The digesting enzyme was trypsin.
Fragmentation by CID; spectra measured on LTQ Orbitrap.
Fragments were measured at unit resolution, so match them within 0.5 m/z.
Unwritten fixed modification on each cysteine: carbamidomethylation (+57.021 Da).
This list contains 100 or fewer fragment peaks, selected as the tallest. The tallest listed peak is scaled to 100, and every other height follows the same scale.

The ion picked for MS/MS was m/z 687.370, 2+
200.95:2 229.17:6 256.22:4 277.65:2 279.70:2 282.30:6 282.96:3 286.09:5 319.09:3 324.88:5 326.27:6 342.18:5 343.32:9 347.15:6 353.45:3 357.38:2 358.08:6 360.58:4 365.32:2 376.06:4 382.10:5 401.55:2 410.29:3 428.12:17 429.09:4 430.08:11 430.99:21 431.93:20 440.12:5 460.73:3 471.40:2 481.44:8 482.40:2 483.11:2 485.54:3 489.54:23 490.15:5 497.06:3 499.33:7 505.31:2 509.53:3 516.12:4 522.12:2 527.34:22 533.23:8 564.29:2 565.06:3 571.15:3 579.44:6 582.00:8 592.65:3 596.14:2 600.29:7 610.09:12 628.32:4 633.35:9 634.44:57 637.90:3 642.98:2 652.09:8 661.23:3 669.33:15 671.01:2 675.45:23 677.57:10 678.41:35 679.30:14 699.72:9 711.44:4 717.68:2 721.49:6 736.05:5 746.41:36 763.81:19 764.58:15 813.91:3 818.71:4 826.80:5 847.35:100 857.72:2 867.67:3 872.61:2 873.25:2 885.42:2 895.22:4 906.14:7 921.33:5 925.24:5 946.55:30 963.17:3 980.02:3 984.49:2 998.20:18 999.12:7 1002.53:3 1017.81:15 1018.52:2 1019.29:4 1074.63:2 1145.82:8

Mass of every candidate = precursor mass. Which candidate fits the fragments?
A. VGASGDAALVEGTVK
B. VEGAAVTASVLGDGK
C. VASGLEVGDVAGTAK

Result: B, VEGAAVTASVLGDGK. Ion types: b and y; matched: 4 for A, 20 for B and 7 for C.

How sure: confident, 99%
Fragment assignments:
m/z 319.09: y3
m/z 489.54: y5
m/z 675.45: y7
m/z 746.41: y8
m/z 847.35: y9
m/z 946.55: y10
m/z 1017.81: y11
m/z 1145.82: y13
m/z 229.17: b2
m/z 286.09: b3
m/z 357.38: b4
m/z 428.12: b5
m/z 527.34: b6
m/z 628.32: b7
m/z 410.29: b5-H2O
m/z 499.33: a6
m/z 678.41: p-H2O^2+
m/z 429.09: b5 13C